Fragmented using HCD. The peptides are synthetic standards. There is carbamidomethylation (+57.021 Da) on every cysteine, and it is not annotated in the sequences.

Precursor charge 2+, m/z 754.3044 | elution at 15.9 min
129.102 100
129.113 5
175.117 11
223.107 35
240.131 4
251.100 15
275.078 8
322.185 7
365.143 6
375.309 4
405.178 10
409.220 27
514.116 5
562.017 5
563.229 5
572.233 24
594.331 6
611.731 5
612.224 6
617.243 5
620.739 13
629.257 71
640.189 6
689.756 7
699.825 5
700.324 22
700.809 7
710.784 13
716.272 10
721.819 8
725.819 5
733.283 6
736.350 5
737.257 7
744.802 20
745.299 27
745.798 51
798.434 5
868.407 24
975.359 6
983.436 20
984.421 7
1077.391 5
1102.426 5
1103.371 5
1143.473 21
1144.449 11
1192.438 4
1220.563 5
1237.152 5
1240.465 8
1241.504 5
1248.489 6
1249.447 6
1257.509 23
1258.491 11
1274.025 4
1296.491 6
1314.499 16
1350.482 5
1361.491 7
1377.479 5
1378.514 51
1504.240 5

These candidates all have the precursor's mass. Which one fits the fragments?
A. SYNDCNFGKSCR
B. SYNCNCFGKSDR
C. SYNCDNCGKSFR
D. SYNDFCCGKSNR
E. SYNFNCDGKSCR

(C)
The counts of b and y ions that match are 9 for A, 9 for B, 13 for C, 8 for D and 8 for E.

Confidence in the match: very strong
Assigned peaks:
129.113	immonium R
175.117	y1
223.107	a2
251.100	b2
275.078	int. NC
322.185	y2
365.143	b3
409.220	y3
563.229	y9-H2O^2
572.233	y9^2
594.331	y5
620.739	y10-NH3^2
629.257	y10^2
640.189	b5
710.784	y11^2
736.350	y6-H2O
745.299	precursor-H2O^2
745.798	precursor-NH3^2
868.407	y7
983.436	y8
1143.473	y9
1240.465	y10-NH3
1257.509	y10